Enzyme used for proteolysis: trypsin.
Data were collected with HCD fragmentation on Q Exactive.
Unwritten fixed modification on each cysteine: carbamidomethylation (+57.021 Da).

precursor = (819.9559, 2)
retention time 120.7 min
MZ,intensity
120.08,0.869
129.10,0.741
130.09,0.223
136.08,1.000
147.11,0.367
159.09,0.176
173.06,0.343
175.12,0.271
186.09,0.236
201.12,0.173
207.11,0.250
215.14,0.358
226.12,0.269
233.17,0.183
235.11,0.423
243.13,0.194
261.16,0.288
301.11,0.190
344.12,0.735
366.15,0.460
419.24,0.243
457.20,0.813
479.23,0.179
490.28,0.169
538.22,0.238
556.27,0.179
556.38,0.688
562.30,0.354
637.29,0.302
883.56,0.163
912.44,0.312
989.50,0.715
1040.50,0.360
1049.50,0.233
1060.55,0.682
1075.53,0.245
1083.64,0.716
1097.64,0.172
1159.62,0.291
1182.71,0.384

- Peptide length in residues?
  The peptide is 15 residues long.

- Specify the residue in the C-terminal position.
  The residue is lysine (K).

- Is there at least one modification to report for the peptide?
  Yes, it has carbamylation on the N-terminus.

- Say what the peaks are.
  y1 +K: 147.11
y5: 556.38
y8 +IVD: 883.56
y10 +AE: 1083.64
y11 +V: 1182.71
b1 +(+43.01)-E: 173.06
b3 +GN: 344.12
b4 +L: 457.20
b5 +V: 556.27
y1-18: 129.10
y1-17: 130.09

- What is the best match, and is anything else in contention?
  (+43.01)-EGNLVAEIVDPALKK - good

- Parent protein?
  Actin-interacting protein 1 (NEMVEDRAFT_v1g164461, A7RZB4), residues 221 to 235.

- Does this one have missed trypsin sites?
  The number of missed sites is 1: after K14.

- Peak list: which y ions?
  y1, y5, y8, y10 and y11.